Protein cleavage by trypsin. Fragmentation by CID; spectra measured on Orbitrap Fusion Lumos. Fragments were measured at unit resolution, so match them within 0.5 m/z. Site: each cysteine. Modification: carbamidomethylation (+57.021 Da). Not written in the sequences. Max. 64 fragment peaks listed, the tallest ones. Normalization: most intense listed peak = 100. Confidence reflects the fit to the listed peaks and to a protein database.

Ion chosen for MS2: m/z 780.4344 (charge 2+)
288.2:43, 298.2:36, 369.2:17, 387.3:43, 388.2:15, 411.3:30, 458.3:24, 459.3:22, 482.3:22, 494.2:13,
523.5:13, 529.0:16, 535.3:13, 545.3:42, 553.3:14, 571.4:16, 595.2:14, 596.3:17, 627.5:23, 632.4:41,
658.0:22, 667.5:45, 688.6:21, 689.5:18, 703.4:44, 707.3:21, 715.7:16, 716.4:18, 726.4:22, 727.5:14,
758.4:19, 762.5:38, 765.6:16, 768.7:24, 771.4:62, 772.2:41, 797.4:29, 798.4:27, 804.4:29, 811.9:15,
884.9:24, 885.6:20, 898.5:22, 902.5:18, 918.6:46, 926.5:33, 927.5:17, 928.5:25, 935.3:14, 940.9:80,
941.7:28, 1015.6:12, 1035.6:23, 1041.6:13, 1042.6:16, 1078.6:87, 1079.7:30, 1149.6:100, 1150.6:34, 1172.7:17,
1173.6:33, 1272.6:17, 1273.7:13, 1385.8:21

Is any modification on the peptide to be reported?
No modification to report.

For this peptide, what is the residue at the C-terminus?
Arginine, i.e. R.

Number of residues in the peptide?
15 amino acid residues.

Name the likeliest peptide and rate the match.
ALLIACNTASSAVLR 0.99

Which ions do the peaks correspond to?
288.2	y2+
298.2	b3+
369.2	y3-H2O+
387.3	y3+
388.2	y3+ isotope
411.3	b4+
458.3	y4+
482.3	b5+
545.3	y5+
632.4	y6+
688.6	y13++
703.4	y7+
771.4	prec-H2O++
804.4	y8+
918.6	y9+
928.5	b9+
1015.6	b10+
1078.6	y10+
1079.7	y10+ isotope
1149.6	y11+
1150.6	y11+ isotope
1173.6	b12+
1272.6	b13+
1273.7	b13+ isotope
1385.8	b14+

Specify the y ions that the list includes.
y2, y3, y4, y5, y6, y7, y8, y9, y10, y11 and y13.